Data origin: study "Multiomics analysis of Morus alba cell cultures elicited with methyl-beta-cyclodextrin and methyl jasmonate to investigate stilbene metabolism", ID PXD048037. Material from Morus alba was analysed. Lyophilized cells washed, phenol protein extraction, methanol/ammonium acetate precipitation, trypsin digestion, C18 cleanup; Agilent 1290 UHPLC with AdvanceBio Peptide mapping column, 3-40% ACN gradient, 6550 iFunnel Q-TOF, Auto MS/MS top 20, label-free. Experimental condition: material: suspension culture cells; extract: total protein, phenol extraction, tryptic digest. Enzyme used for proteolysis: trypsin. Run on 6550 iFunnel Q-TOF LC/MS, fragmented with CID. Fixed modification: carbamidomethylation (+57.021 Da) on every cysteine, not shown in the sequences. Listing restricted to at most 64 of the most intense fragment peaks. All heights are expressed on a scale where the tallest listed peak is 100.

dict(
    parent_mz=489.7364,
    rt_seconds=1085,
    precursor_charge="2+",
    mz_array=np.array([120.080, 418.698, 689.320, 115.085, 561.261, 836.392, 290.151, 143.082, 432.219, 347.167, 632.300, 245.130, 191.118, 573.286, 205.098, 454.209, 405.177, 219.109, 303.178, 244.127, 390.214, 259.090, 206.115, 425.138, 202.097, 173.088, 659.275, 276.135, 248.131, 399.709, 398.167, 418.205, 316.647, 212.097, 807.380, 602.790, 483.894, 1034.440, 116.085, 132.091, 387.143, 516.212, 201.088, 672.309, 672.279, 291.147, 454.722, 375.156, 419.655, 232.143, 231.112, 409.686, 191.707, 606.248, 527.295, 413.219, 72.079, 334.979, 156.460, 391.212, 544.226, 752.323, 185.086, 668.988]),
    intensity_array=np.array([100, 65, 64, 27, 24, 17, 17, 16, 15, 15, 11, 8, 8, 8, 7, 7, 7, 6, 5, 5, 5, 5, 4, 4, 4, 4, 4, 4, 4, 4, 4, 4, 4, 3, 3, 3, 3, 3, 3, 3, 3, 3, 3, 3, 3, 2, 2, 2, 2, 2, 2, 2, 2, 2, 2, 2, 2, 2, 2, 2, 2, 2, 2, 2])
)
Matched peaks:
115.085  a2
120.080  immonium F
143.082  b2
201.088  int(AE)
205.098  int(FG)
232.143  y2
259.090  int(EE)
276.135  int(AFG)
290.151  b3
303.178  y3
347.167  b4
390.214  a5
405.177  int(FGAE)
409.686  y8-H2O^2
418.205  b5
418.698  y8^2
432.219  y4
454.209  y9^2
544.226  y5-NH3
561.261  y5
632.300  y6
689.320  y7
836.392  y8
Leading candidate: AAFGAEEAGR
Confidence: 0.99
Mods: none
Bonds covered: 8 of 9
Observed mass: 977.458 Da
Residues whose order the peaks leave open: G9-R10